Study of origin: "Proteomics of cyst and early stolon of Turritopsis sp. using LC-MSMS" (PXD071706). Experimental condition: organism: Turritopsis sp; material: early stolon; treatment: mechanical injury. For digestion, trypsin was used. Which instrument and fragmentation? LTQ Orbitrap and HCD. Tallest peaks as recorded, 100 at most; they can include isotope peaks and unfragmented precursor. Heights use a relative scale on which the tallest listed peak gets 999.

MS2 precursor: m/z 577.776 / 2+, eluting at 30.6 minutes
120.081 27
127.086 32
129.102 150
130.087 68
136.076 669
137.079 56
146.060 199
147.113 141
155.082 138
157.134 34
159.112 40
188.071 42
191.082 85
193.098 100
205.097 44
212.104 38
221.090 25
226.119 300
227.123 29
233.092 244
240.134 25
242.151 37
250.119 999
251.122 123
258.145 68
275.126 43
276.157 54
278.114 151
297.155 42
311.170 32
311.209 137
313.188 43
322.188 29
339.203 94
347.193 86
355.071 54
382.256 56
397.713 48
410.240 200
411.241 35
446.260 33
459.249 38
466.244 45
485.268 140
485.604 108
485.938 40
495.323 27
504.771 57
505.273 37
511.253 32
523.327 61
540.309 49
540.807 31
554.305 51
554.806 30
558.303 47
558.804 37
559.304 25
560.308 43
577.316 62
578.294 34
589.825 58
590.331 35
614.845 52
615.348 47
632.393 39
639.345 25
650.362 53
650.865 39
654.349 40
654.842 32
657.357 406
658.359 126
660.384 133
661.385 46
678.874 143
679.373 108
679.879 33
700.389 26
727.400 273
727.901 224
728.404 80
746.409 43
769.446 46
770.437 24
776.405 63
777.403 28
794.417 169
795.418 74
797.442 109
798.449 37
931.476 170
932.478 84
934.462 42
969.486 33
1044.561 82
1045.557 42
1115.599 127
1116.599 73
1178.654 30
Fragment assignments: 129.102 (y1-H2O); 130.087 (y1-NH3); 136.076 (immonium Y); 137.079 (immonium Y iso1); 147.113 (y1); 193.098 (a2); 221.090 (b2); 250.119 (a3); 251.122 (a3 iso1); 278.114 (b3); 746.409 (y7); 934.462 (y9)
Suggested sequence: GYGMTAELANK - confident
Modified residues: none
Elemental formula: C49H79N13O17S
Intensity explained: 28%
Bonds covered: 4 of 10
Order not shown by the fragments: G1-Y2, T5-N10